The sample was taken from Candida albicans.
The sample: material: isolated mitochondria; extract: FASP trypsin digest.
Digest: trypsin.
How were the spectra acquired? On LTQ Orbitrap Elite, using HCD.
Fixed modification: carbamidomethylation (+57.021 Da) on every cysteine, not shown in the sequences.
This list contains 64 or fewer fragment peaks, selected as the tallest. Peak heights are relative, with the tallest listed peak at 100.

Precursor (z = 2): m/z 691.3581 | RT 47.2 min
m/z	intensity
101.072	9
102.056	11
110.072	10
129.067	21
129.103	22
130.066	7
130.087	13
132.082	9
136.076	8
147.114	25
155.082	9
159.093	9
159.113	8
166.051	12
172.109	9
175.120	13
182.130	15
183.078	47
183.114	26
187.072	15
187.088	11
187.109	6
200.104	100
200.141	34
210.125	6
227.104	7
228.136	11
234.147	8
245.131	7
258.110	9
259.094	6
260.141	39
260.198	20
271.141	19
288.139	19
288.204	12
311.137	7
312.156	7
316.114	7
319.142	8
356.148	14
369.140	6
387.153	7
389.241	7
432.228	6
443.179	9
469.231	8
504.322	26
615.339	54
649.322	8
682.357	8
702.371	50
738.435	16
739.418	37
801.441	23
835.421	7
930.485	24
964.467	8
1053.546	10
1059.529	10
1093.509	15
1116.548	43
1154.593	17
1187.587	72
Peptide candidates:
1) QVTGEEPHPFLK | 90%
Modified residues: none
Formula: C63H96N16O19
Calculated monoisotopic mass: 1380.7038 Da
Intensity explained: 22%
Bonds covered: 6 of 11
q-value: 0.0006
Fragment annotation: 101.072 is a1; 102.056 is imm E; 110.072 is imm H; 129.103 is y1-H2O; 130.087 is y1-NH3; 147.114 is y1; 200.141 is a2; 210.125 is b2-H2O; 228.136 is b2; 260.198 is y2; 312.156 is b3-NH3; 504.322 is y4; 682.357 is p-H2O²⁺; 738.435 is y6; 1053.546 is y9; 1154.593 is y10